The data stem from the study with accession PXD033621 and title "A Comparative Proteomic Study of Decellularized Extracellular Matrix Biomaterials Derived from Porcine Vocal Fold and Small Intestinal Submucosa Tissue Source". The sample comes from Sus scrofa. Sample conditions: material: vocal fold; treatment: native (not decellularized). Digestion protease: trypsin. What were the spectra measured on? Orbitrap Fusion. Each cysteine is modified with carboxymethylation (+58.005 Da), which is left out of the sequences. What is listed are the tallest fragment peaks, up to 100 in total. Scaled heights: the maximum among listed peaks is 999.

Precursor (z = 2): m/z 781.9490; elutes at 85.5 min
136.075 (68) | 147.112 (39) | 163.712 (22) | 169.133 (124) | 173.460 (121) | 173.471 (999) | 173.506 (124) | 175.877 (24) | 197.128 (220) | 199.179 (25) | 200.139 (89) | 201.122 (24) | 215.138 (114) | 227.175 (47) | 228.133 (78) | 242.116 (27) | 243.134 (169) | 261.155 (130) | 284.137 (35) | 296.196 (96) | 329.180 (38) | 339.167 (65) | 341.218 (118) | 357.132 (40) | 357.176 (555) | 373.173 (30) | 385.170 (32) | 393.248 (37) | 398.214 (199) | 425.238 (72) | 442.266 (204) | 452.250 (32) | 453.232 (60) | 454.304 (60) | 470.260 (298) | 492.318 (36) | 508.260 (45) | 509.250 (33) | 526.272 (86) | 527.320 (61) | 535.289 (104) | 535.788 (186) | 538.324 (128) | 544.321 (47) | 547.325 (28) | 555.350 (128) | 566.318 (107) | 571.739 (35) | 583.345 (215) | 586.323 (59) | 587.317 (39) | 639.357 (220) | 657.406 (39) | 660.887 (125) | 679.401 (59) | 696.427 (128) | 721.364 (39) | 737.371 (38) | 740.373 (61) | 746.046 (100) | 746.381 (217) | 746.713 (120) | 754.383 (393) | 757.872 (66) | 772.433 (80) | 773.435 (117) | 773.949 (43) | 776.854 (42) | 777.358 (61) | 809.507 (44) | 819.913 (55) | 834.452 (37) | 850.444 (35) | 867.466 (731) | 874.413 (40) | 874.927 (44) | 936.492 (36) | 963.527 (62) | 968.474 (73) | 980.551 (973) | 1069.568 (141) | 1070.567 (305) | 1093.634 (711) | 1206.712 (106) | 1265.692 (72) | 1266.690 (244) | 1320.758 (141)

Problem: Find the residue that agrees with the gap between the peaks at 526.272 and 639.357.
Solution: Gap 113.085: leucine or isoleucine (L/I), residue mass 113.084.

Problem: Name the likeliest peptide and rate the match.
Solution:
- LENLLLLDLQHNK (99%)

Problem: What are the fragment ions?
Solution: 980.55 y8; 867.47 y7; 1093.63 y9; 357.18 b3; 754.38 y6; 470.26 b4; 639.36 y5; 583.35 b5; 442.27 a4; 398.21 y3; 243.13 b2; 1320.76 y11; 261.16 y2; 696.43 b6; 555.35 a5; 660.89 y11++; 341.22 int(NLL); 773.44 parent-NH3++; 215.14 a2; 566.32 b5-NH3; 1206.71 y10; 200.14 int(NL-CO); 526.27 y4; 228.13 int(NL); 339.17 b3-H2O; 963.53 y8-NH3; 453.23 b4-NH3; 454.30 int(NLLL); 679.40 b6-NH3; 227.18 int(LL); 508.26 y4-H2O; 809.51 b7; 147.11 y1; 329.18 a3; 850.44 y7-NH3; 509.25 y4-NH3; 452.25 b4-H2O; 547.33 y9++; 199.18 int(LL-CO)
Probably co-isolated: VPVPVPWVTPSSAPK/2 at m/z 780.94, with 197.13 b2; 296.20 b3; 393.25 b4; 492.32 b5; 586.32 y6; 1069.57 y10; 1265.69 y12